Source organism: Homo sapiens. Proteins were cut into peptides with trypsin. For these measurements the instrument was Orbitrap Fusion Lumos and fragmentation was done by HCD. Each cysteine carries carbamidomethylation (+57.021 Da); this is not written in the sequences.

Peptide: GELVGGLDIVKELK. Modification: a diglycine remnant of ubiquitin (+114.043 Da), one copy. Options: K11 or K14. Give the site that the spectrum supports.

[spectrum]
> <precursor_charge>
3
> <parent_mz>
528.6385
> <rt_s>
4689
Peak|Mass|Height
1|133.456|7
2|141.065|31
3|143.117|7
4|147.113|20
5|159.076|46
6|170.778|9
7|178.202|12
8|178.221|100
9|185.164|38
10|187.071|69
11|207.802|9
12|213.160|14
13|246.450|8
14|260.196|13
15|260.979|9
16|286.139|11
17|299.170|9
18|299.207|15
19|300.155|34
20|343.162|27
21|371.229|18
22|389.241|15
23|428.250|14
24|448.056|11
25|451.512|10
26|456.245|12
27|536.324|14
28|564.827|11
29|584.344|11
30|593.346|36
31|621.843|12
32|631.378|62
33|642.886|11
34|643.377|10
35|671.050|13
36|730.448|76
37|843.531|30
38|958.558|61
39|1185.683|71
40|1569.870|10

K11 accounts for y1 at 147.113, y2 at 260.196 and y3 at 389.241, which K14 cannot do. Modification site K11, peptide GELVGGLDIVK[GG]ELK.

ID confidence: confident
Matched peaks: 147.113 = y1; 260.196 = y2; 389.241 = y3; 631.378 = y4; 730.448 = y5; 843.531 = y6; 958.558 = y7; 536.324 = y8^2; 1185.683 = y10; 593.346 = y10^2; 642.886 = y11^2; 187.071 = b2; 300.155 = b3; 456.245 = b5; 371.229 = y3-H2O; 584.344 = y10-H2O^2; 159.076 = a2; 428.250 = a5; 185.164 = internal-LV-CO; 213.160 = internal-LV; 286.139 = internal-GLD; 343.162 = internal-GGLD